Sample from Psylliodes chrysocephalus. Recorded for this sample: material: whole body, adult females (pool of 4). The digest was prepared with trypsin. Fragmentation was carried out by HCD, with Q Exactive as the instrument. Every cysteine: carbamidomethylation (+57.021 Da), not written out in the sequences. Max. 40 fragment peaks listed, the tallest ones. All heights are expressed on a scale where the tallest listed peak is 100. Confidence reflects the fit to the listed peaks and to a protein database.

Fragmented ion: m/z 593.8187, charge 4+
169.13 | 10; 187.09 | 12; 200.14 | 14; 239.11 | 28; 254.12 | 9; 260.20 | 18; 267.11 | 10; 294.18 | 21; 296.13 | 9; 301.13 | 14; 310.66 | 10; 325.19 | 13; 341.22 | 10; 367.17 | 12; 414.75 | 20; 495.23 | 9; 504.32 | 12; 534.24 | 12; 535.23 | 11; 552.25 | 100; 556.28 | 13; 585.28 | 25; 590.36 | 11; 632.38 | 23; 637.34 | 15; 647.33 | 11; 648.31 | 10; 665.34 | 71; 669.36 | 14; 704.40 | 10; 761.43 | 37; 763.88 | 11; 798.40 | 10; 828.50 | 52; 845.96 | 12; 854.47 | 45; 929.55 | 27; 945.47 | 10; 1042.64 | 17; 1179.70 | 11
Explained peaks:
552.25	b6
665.34	b7
828.50	y7
854.47	y14++
761.43	y13++
239.11	b2
929.55	y8
632.38	y5
414.75	y7++
260.20	y2
1042.64	y9
637.34	a7
301.13	int WN
325.19	int PVQ
367.17	b4
504.32	y4
845.96	y14-NH3++
534.24	b6-H2O
535.23	b6-NH3
1179.70	y10
647.33	b7-H2O
763.88	b14-H2O++
648.31	b7-NH3
704.40	y12++
267.11	int EH
296.13	b3
495.23	b5
Possible identities:
1. THGAQGLWNVEHLTPVQMLLK (0.99)
Monoisotopic mass: 2371.2471 Da
Error: -0.6 ppm
Explained intensity: 79%
Bonds covered: 15 of 20
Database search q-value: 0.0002
Source protein: Uncharacterized protein (PSYICH_LOCUS1754, A0A9P0CJC7)
Protein positions: 225-245
Organism: Psylliodes chrysocephalus
Observed mass: 2371.246 Da